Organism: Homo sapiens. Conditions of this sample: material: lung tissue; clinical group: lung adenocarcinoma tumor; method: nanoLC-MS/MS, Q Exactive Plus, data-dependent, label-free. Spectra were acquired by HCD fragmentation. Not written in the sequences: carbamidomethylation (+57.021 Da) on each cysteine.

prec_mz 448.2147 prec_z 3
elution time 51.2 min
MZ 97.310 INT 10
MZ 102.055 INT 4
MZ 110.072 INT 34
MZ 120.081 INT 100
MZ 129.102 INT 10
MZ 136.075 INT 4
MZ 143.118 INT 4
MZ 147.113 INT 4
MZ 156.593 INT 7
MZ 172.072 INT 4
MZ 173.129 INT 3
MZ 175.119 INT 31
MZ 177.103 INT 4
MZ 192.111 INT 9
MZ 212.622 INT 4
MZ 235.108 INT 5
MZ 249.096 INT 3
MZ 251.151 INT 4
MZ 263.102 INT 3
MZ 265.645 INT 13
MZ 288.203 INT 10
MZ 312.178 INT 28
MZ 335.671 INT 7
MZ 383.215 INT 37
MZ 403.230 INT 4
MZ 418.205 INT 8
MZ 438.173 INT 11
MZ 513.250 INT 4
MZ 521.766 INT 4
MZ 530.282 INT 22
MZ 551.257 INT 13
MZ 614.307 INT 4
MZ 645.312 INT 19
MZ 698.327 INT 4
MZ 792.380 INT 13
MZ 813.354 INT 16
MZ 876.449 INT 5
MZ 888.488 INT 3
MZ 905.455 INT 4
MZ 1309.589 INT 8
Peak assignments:
175.119  y1+ +R
312.178  y2+ +H
156.593  y2++
383.215  y3+ +A
192.111  y3++
530.282  y4+ +F
265.645  y4++
645.312  y5+ +D
792.380  y6+ +F
521.766  y8++ +HL
614.307  y10++ +GQ
438.173  b4+
551.257  b5+ +L
698.327  b6+ +F
813.354  b7+ +D
235.108  FD-CO internal
251.151  HL internal
263.102  FD internal
513.250  HLFD internal
110.072  imm H
120.081  imm F
Interpretation: N[+0.9840]GQHLFDFAHR (0.98)
Mods: deamidation on N1
Monoisotopic mass: 1341.6214 Da
Error: +0.6 ppm
Bonds covered: 9 of 10
From protein: Galectin-4 (LGALS4, P56470)
Location: 290-300
Species: Homo sapiens